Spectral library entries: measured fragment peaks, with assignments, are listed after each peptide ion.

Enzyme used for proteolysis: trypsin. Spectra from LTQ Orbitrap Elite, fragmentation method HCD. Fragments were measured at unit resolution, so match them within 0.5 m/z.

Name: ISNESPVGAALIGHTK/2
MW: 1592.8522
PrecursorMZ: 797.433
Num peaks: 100
169.16 6
173.16 5 a2+
184.97 4
197.04 3
201.12 8 b2+
202.07 11
216.10 5
217.09 6
226.17 5
244.10 14
248.15 6 y2+
254.09 2
261.15 3
278.06 2
296.14 5
297.13 6 b3-H2O+
307.29 3
312.21 3
313.09 11
314.14 5
315.17 13 b3+
325.12 3
331.13 26
332.09 2
366.21 2
367.18 6
381.10 3
382.14 3
383.14 6
385.22 7 y3+
394.18 2
399.08 2
400.14 15
401.18 6
409.15 6
416.16 5 a4+
418.16 8
424.24 6 y4-H2O+
426.23 3 b4-H2O+
427.20 3
434.12 3
442.26 22 y4+
443.25 4 y4+ M+1
444.19 13 b4+
450.21 4
452.58 3
475.18 3
486.20 4
495.23 3
509.28 7
511.65 3
513.28 4 b5-H2O+
514.33 5 b5-NH3+
531.27 10 b5+
532.36 17 y11++
533.19 3
555.40 18 y5+
566.67 4
575.88 6 y12++
596.35 4
605.44 3
611.43 3
614.41 3
620.37 2
622.39 5
623.46 3
653.27 4
668.43 9 y6+
669.62 4 y6+ M+1
679.36 3
688.82 3
697.55 9 y14++
721.43 4 y7-H2O+
728.29 2
739.47 16 y7+
740.67 7 y7+ M+1
741.35 4
788.63 16 prec-H2O++
789.39 4
810.54 11 y8+
811.54 3 y8+ M+1
816.55 3
849.55 4 y9-H2O+
867.57 41 y9+
868.54 8 y9+ M+1
917.56 5
966.64 9 y10+
967.57 3 y10+ M+1
1004.59 4
1045.65 11 y11-H2O+
1046.67 3
1063.65 100 y11+
1064.64 47 y11+ M+1
1065.40 5
1132.70 3 y12-H2O+
1150.71 37 y12+
1151.71 17 y12+ M+1
1279.79 7 y13+
1280.79 4 y13+ M+1
1393.78 5 y14+
Probability: 99%

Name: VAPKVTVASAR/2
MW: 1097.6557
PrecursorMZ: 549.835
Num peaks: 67
129.04 8
130.03 1
143.11 4 a2+
147.22 1
149.11 3
166.90 1
171.15 4 b2+
175.15 2
201.14 1
214.16 3
221.10 15
225.07 4
226.14 12
227.07 2
238.38 1
239.08 6
262.11 4
281.09 2
295.09 8
299.11 2
325.28 4
326.31 1
355.05 1
369.07 9
377.20 2
396.27 1
404.19 4 y4+
415.25 1
416.36 7 y8++
426.24 1
443.20 2
449.12 2
456.43 3
464.93 100 y9++
466.09 2
468.36 1
483.40 2
495.30 2 b5+
500.41 18 y10++
503.29 4 y5+
504.27 2 y5+ M+1
507.21 1
510.24 1
513.55 3
518.32 2
524.33 1
525.36 1
527.51 8
532.15 2
532.85 1
540.95 4 prec-H2O++
604.41 14 y6+
605.54 3 y6+ M+1
703.47 17 y7+
704.50 5 y7+ M+1
737.39 1
754.34 2
821.35 1
823.40 2
831.54 4 y8+
832.56 1 y8+ M+1
877.41 1
885.25 2
886.35 1
928.61 7 y9+
929.65 5 y9+ M+1
999.47 2
Probability: 99%

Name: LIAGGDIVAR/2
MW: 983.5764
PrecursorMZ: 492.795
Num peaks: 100
98.13 2
101.03 3
120.06 3
126.10 3
129.10 8
130.11 4
136.07 3
143.11 2
147.13 4
157.07 5
169.12 7
171.16 2
173.12 4
175.17 7 y1+
183.18 2
185.12 6
195.15 2
197.14 4
199.18 66 a2+
200.22 7
201.19 2
203.07 2
213.11 2
223.16 4
227.17 20 b2+
228.18 3
229.13 2
244.18 1
246.18 2 y2+
247.12 1
260.17 1
284.15 2
285.11 2
298.17 3 b3+
301.22 2
312.33 1
326.23 2
328.17 1
343.34 1
345.27 3 y3+
364.99 2
369.13 1
380.03 2
383.26 2
384.89 2
386.14 2
392.28 2
393.23 2
399.37 2
404.32 2
413.41 2
414.25 3
428.15 2
429.16 2
436.27 4 y9++
439.30 2
441.38 3 y4-NH3+
445.93 1
448.08 1
449.27 2
457.20 2
458.30 11 y4+
459.31 3 y4+ M+1
460.43 2
461.34 3
470.67 3
474.51 2
475.27 2
481.16 1
483.49 2
484.33 2
485.38 2
513.33 1
556.46 2
573.37 2
581.28 2
583.26 2
601.36 2
616.45 2
617.37 2
619.36 1
630.38 5 y6+
631.38 2 y6+ M+1
658.48 2
670.44 2
681.41 2
682.34 4
687.42 22 y7+
688.41 8 y7+ M+1
717.48 2
758.47 100 y8+
759.47 35 y8+ M+1
781.46 3
785.38 2
787.51 5
788.48 4
859.53 3
860.51 2
871.51 5 y9+
886.51 2
Probability: 99%

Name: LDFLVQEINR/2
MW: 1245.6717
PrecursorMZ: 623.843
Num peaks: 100
120.07 50 Imm-F
121.05 3
126.13 4
129.07 2
157.10 2 y1-H2O+
175.13 6 y1+
183.15 5
185.20 3
201.18 11 a2+
213.19 4
216.05 2
221.09 4
228.24 3
229.15 26 b2+
230.15 3
233.15 15
235.11 2
239.08 2
260.00 2
261.18 17
262.11 3
263.14 6
272.21 2 y2-NH3+
289.23 11 y2+
295.14 4
328.24 3
330.27 4
331.16 2
348.18 3 a3+
357.23 3
358.20 3 b3-H2O+
360.23 4
369.09 2
371.12 2
375.50 2
376.23 58 b3+
377.23 7 b3+ M+1
379.77 6 y6++
402.32 15 y3+
403.24 2 y3+ M+1
404.23 2
427.38 2
430.24 2
436.47 3
441.38 2
443.30 8
444.21 4
447.28 2
460.36 2
461.33 12 a4+
462.20 3
470.19 2
471.28 3 b4-H2O+
475.28 9
476.36 3
488.45 2
489.29 14 b4+
490.26 3 b4+ M+1
491.91 2
492.95 2
493.89 2
501.32 3
506.18 2
510.00 7
514.26 2 y4-NH3+
516.55 2
531.31 24 y4+
532.26 5 y4+ M+1
543.28 4
556.71 3
557.88 3
560.35 3 a5+
574.77 3
575.87 2
588.35 7 b5+
589.37 2 b5+ M+1
605.32 2
606.23 2
614.55 2
618.29 2
641.40 5 y5-H2O+
642.38 9 y5-NH3+
643.44 2 y5-NH3+ M+1
659.37 88 y5+
660.36 22 y5+ M+1
723.42 3
741.46 5 y6-NH3+
758.46 100 y6+
759.44 29 y6+ M+1
776.44 2
854.52 2 y7-NH3+
871.54 35 y7+
872.54 13 y7+ M+1
887.40 2
1018.65 21 y8+
1019.66 10 y8+ M+1
1120.53 2
1121.57 2
1133.67 13 y9+
1134.66 6 y9+ M+1
Probability: 99%

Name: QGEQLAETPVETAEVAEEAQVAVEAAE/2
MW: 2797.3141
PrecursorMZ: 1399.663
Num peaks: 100
171.07 22
200.15 22
201.13 28 y2-H2O+
219.12 28 y2+
229.21 29
271.95 27
290.20 19 y3+
298.26 17 b3-NH3+
299.18 39
300.18 58
315.16 37 b3+
326.25 19
330.10 44
343.24 17
370.26 20
371.19 56
399.12 19
401.23 20 y4-H2O+
426.17 32 b4-NH3+
427.16 28
428.32 45
442.22 52
443.28 33
458.11 22
470.26 20
482.25 18
487.17 18
500.21 18 y5-H2O+
511.33 26
527.57 24
529.39 24
538.28 21 b5-H2O+
539.32 66 b5-NH3+
540.24 25 b5-NH3+ M+1
541.23 29
556.21 34 b5+
557.28 18
583.18 20
589.29 18 y6+
610.23 55 b6-NH3+
611.26 23 b6-NH3+ M+1
627.30 70 b6+
628.32 57
629.32 29
642.24 18
668.97 21
699.35 20
700.32 20
711.47 23
726.39 33
727.37 36
728.36 40
729.34 22
733.57 18
738.28 33 b7-H2O+
739.26 30
742.72 31
756.41 87 b7+
757.39 33 b7+ M+1
791.89 36
792.54 44
798.35 40
819.04 19
827.68 45
828.39 18
839.44 61 b8-H2O+
840.45 86 b8-NH3+
841.41 29 b8-NH3+ M+1
857.46 100 b8+
858.41 57 b8+ M+1
899.42 19
926.56 17 a9+
927.52 47
928.49 27
956.60 17
991.90 19
1027.65 23
1029.49 19
1035.51 17 b10-H2O+
1053.50 36 b10+
1055.58 59
1056.47 17
1105.77 47
1126.57 39
1127.64 17
1157.56 18
1158.56 17
1182.60 18 b11+
1254.65 42
1255.69 29
1283.78 20 b12+
1353.67 18
1354.81 39 b13+
1355.67 23 b13+ M+1
1356.68 18
1483.73 20 b14+
1564.78 25 b15-H2O+
1582.89 21 b15+
1583.84 21 b15+ M+1
1654.88 24
Probability: 99%

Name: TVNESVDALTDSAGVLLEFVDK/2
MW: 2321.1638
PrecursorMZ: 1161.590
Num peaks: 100
173.16 33 a2+
201.17 29 b2+
216.06 14
226.09 16
244.10 60
262.17 30 y2+
270.12 14
313.14 44
314.13 13
315.12 35 b3+
326.25 10
331.09 19
343.09 18
361.21 32 y3+
369.10 16
383.11 13
390.22 11
412.22 27
426.98 11
428.15 10
430.18 11
438.25 10
444.20 19 b4+
459.22 10
468.26 10
470.25 13
484.15 16
495.18 14
496.27 10
508.31 48 y4+
509.30 25
510.18 11
512.20 12
513.20 26 b5-H2O+
514.15 14
524.13 10
527.27 11
531.26 22 b5+
532.22 12
537.29 10
545.25 18
567.26 12
577.34 11
594.26 20
595.36 10
599.32 14
612.28 16 b6-H2O+
613.33 12
616.26 13
619.37 11 y5-H2O+
631.31 10
637.42 34 y5+
638.35 20
656.32 14
683.52 12
699.33 13
710.50 10
716.36 12
717.38 11
727.52 11
746.35 10
750.36 44 y6+
751.35 17 y6+ M+1
758.45 10
780.37 12
798.40 20 b8-H2O+
812.44 13
816.32 18 b8+
830.34 11
863.58 53 y7+
864.57 23 y7+ M+1
882.58 11
911.45 11 b9-H2O+
929.49 13 b9+
962.53 18 y8+
1019.59 50 y9+
1020.61 26 y9+ M+1
1021.54 11
1090.71 26 y10+
1091.68 11 y10+ M+1
1177.68 36 y11+
1178.72 31 y11+ M+1
1179.57 10
1292.78 39 y12+
1293.76 28 y12+ M+1
1393.81 100 y13+
1394.80 84 y13+ M+1
1395.75 31
1506.87 49 y14+
1507.85 39 y14+ M+1
1508.78 21
1577.93 30 y15+
1578.92 26 y15+ M+1
1692.93 32 y16+
1693.93 60
1694.97 14
1792.01 13 y17+
1793.00 11 y17+ M+1
1879.11 16 y18+
1880.07 13 y18+ M+1
Probability: 99%